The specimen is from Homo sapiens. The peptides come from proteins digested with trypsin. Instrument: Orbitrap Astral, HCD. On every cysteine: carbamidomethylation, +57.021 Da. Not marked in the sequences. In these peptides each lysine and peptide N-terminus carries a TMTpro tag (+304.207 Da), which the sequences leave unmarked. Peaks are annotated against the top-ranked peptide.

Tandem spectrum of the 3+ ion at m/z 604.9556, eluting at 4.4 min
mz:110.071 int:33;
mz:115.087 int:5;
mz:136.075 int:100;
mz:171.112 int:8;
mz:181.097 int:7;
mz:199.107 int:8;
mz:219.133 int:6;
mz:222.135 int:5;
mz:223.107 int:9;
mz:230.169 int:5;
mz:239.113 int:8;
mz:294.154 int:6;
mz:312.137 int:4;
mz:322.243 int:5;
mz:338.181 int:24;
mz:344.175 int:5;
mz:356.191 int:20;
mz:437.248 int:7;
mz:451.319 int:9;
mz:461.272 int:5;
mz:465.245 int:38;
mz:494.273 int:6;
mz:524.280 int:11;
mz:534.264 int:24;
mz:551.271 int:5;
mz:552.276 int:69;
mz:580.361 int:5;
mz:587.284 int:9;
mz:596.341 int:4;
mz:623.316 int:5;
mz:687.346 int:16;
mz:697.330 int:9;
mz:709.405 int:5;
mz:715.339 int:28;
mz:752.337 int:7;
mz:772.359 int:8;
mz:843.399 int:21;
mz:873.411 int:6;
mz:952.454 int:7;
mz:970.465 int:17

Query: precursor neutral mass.
Computed: 1811.845 Da. Method: (m/z − 1.00728) × 3.

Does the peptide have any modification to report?
No reportable modification.

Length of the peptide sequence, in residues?
Length: 13 residues.

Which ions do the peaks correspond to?
ion	m/z
immonium Y	136.08
b2	552.28
b1	465.25
immonium H	110.07
b3	715.34
b2-H2O	534.26
y3-H2O	338.18
b4	843.40
y3	356.19
y9	970.47
a3	687.35
a2	524.28
b3-H2O	697.33
y7	772.36
int(HT)	239.11
int(PT-CO)	171.11
int(PT)	199.11
y9-H2O	952.45
int(PT-H2O)	181.10
a1	437.25
y8	873.41
int(GVH)	294.15
y5-H2O	494.27
y2	219.13
y6-H2O	623.32

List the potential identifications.
1. CSYQPTMEGVHTV | almost certain